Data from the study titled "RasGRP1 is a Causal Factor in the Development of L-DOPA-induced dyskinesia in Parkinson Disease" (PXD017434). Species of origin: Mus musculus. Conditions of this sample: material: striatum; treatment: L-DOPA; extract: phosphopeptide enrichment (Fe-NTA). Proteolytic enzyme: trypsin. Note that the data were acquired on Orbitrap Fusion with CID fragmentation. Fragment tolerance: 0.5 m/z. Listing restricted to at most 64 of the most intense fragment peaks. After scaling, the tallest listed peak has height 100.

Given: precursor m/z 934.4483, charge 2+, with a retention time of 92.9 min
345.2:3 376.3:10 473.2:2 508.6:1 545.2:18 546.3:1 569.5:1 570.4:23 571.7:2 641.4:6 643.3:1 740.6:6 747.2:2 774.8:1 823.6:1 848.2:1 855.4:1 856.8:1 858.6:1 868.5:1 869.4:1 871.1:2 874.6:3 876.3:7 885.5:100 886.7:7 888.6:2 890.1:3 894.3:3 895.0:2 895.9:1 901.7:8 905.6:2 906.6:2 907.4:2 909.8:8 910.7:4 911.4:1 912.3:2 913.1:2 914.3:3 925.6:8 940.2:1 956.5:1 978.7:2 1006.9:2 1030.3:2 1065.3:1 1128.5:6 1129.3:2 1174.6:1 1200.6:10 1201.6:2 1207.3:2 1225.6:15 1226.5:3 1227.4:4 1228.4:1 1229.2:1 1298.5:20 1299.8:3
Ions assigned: 345.2: b1, 376.3: y1, 545.2: b3-H3PO4, 546.3: b3-H3PO4 M+1, 570.4: y3, 641.4: y4, 740.6: y5, 885.5: parent-H3PO4²⁺, 925.6: parent-H2O²⁺, 1030.3: b8-H3PO4, 1128.5: b8, 1200.6: b10-H3PO4, 1201.6: b10-H3PO4 M+1, 1225.6: y10, 1226.5: y10 M+1, 1227.4: b9, 1228.4: b9 M+1, 1298.5: b10
Proposed peptide: [TMT6plex]-DMS[Phospho]PSEGDVAPPK[TMT6plex]
Posterior probability: 95%
Modified residues: a TMT 6/10/11-plex tag on the N-terminus, phosphorylation on S3 and a TMT 6/10/11-plex tag on K13
Elemental formula: C71[13C]8H129N16[15N]2O29PS
Precursor mass error: -1.1 ppm
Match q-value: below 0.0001
Organism: Mus musculus
Observed mass: 1866.882 Da
Stretches of unproven order: M2-S3, P4-D8